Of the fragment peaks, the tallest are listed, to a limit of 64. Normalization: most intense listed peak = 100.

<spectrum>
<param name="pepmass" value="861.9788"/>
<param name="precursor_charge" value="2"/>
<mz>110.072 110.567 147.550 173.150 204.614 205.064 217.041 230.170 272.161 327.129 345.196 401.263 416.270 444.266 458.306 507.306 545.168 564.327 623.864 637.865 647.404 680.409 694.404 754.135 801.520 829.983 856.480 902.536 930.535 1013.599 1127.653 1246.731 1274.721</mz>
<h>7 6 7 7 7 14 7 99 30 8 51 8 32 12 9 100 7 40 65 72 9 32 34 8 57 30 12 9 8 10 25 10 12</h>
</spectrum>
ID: (+229.16)-DVK(+229.16)PDNFLM(+15.99)GL
Confidence: firm
Mods: a TMT 6/10/11-plex tag on the N-terminus, a TMT 6/10/11-plex tag on K3 and oxidation on M9; Monoisotopic mass: 1721.9428 Da; Matched intensity: 74%; Bond coverage: 7 of 10; Measured neutral mass: 1721.943 Da; Order taken from the database: P4-D5, M9-L11
Peaks accounted for:
internal-M(+15.99)G: 205.064
whole tag: 230.170
y3-CH4SO: 272.161
internal-PDN: 327.129
b1: 345.196
a2: 416.270
b2: 444.266
b5 2+: 507.306
b6 2+: 564.327
b7 2+: 637.865
b8 2+: 694.404
b3: 801.520
precursor-CH4SO 2+: 829.983
b5: 1013.599
b6: 1127.653
b7: 1274.721

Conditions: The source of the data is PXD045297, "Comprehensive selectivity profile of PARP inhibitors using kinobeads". organism=Homo sapiens. Sample details: material: lysate mix of HEK293, K-562, HepG2 cells and placenta; method: kinobeads pull-down, TMT labelled. Digestion protease: trypsin.